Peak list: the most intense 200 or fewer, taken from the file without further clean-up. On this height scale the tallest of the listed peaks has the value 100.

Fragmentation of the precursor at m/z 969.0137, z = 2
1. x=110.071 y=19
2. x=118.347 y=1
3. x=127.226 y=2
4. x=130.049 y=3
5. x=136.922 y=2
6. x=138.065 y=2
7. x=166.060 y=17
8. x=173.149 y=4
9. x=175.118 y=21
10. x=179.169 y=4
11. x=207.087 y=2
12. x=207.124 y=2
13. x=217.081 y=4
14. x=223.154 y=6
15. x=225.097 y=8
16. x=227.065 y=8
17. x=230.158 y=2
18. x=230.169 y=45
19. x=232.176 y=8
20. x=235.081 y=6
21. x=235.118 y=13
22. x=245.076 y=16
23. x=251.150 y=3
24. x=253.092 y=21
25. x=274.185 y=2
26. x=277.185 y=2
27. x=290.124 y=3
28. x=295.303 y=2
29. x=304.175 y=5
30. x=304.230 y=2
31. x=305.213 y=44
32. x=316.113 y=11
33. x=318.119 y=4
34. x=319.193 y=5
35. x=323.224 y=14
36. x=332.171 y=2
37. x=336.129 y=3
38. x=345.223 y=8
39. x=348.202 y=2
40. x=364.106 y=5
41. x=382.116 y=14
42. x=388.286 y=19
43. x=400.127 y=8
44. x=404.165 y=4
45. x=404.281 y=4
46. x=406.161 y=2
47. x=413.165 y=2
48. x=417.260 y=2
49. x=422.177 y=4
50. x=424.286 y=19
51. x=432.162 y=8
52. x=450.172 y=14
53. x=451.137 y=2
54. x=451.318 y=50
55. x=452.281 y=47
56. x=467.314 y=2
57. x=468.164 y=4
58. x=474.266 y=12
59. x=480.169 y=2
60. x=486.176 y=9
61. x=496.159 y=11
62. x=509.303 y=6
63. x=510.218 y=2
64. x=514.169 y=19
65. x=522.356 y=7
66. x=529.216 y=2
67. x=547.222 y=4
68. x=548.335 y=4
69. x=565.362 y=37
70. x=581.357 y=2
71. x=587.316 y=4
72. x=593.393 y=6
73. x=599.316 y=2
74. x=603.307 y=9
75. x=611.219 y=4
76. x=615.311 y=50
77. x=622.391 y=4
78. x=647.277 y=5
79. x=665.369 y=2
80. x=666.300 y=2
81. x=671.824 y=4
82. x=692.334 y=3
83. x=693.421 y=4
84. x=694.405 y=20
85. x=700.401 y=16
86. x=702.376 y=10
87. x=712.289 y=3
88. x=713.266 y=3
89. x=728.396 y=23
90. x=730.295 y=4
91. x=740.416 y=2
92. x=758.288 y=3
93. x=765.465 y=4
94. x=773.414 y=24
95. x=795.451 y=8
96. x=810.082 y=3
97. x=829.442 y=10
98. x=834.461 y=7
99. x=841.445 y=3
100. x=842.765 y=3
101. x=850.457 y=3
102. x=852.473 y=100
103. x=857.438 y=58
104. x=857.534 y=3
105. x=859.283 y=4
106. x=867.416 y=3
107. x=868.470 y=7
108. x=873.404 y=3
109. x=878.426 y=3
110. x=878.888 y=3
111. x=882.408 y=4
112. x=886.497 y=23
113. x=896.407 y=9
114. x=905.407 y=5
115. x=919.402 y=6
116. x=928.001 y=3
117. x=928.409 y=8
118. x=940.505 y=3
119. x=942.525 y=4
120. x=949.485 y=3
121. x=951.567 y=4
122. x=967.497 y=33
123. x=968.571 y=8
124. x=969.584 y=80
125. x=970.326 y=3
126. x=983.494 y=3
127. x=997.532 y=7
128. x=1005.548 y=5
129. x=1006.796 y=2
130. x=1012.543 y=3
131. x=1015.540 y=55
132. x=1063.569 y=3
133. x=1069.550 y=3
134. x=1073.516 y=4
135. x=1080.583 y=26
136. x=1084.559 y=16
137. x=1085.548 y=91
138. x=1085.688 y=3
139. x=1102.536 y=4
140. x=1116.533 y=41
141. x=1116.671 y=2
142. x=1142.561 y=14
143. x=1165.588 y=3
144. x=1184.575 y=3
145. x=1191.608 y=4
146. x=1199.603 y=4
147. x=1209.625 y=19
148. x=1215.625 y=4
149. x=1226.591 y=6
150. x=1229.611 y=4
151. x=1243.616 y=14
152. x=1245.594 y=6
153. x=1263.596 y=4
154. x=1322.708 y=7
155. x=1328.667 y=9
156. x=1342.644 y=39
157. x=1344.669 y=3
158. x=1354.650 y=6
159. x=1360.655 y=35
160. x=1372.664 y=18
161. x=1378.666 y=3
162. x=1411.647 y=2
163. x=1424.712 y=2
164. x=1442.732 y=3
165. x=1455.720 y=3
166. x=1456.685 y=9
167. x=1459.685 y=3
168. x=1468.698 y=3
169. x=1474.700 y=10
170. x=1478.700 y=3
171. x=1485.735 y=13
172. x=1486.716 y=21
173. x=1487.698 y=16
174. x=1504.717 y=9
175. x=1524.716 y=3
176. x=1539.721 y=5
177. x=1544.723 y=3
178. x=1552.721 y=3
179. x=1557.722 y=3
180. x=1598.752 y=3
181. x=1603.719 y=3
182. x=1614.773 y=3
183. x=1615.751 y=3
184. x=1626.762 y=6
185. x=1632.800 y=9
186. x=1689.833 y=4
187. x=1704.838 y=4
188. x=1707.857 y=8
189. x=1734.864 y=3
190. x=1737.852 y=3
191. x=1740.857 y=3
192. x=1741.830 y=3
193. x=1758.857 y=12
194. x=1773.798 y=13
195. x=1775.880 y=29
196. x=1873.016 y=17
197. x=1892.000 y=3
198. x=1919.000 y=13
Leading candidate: [TMTpro]-FM[Dioxidation]IELDGTENK[TMTpro]
Conf.: probable, 90%
Competing matches: -
PTMs: a TMTpro tag on the N-terminus, dioxidation on M2 and a TMTpro tag on K11
Chemical formula: C72[13C]14H139N15[15N]4O28S
Calculated mass: 1936.0109 Da
Precursor error: +1.0 ppm
Share of listed intensity explained: 36%
Bond coverage: 9 of 10
Protein: Beta-enolase (Eno3, P21550)
Protein's organism: Mus musculus
Neutral mass: 1936.013 Da
Peaks accounted for:
* 852.473 = y5
* 1085.548 = b6
* 857.438 = b4
* 451.318 = y1
* 615.311 = b2
* 452.281 = b1
* 305.213 = cleaved tag
* 565.362 = y2
* 1080.583 = y7
* 728.396 = b3
* 694.405 = y3
* 424.286 = a1
* 1209.625 = y8
* 1372.664 = b9
* 700.401 = a3
* 1243.616 = b8
* 1142.561 = b7
* 1485.735 = y10
* 829.442 = a4
* 795.451 = y4
* 834.461 = y5-18
* 1322.708 = y9
* 1354.650 = b9-18
* 548.335 = y2-17
* 587.316 = a2
* 1215.625 = a8
* 1191.608 = y8-18
* 1468.698 = b10-18
* 1344.669 = a9
* 949.485 = y6-18
* 406.161 = internal-M[Dioxidation]IE

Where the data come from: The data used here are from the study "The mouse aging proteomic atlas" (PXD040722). The specimen is from Mus musculus. The peptides come from proteins digested with trypsin. The data come from Orbitrap Fusion Lumos.